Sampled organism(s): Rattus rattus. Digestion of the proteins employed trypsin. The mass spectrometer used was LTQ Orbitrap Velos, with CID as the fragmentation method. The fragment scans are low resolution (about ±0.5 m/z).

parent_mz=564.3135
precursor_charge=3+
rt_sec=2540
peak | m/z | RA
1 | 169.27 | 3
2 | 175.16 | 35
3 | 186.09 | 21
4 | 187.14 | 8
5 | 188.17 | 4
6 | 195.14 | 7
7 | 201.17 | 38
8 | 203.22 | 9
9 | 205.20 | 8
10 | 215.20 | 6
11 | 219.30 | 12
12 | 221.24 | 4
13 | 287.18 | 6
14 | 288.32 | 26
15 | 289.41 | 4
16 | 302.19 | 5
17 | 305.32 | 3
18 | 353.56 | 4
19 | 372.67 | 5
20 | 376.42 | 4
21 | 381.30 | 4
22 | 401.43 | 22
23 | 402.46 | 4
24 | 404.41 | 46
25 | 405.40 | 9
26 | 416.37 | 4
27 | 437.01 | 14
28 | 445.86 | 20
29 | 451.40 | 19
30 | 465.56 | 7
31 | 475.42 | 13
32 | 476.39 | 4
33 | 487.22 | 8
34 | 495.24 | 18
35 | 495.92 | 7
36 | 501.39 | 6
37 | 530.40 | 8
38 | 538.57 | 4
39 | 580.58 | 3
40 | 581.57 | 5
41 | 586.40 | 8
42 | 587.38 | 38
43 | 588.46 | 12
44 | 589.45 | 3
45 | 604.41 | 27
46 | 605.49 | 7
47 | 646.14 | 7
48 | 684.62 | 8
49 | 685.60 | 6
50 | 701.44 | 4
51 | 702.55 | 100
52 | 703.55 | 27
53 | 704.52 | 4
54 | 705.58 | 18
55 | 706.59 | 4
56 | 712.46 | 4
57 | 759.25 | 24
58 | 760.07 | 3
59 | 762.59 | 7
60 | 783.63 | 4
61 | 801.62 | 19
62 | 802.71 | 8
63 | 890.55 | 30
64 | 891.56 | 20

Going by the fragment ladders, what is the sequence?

Since the precursor at m/z 564.3135 has charge 3+, its neutral mass is 1689.919 Da.

With water plus a proton (19.018) as the starting point, the y ladder from the C-terminus reads:
y1 175.16: +156.14 = R
y2 288.32: +113.16 = L/I
y3 401.43: +113.11 = L/I
y4 530.40: +128.97 = E
y5 587.38: +56.98 = G
y7 801.62: +214.24 = a gap (could be D + V, or L/I + T, in either order)
Remainder from the last y ion to MH+: 889.31 = a gap, left open

For the b series, read from the N-terminus and start from a proton (1.007):
b1 404.41: +403.40 = V with the terminal +304.21
b2 475.42: +71.01 = A
b3 604.41: +128.99 = E
b4 705.58: +101.17 = T
b5 762.59: +57.01 = G
b6 890.55: +127.96 = Q

Combined: [iTRAQ8plex]-VAETGQ[214.24 Da]GELLR. These steps give only the mass of each gap. Leu and Ile weigh the same, so both are written L.

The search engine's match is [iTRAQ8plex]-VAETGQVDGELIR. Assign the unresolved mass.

VD weighs 214.095, for the gap of 214.24.
Total: 1689.920 Da calculated, 1689.919 Da from the precursor.

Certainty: secure
Fragment annotation:
175.16 y1+ +R
288.32 y2+ +I
401.43 y3+ +L
201.17 y3++
530.40 y4+ +E
587.38 y5+ +G
801.62 y7+ +VD
465.56 y8++ +Q
404.41 b1+ +[iTRAQ8plex]-V
475.42 b2+ +A
604.41 b3+ +E
705.58 b4+ +T
762.59 b5+ +G
890.55 b6+ +Q
445.86 b6++
495.24 b7++ +V
759.25 b12++
586.40 b3-H2O+
437.01 b6-H2O++
376.42 a1+
702.55 y6+ or b11++
402.46 y3+ 13C
405.40 b1+ 13C
476.39 b2+ 13C
588.46 y5+ 13C
605.49 b3+ 13C
706.59 b4+ 13C
802.71 y7+ 13C
891.56 b6+ 13C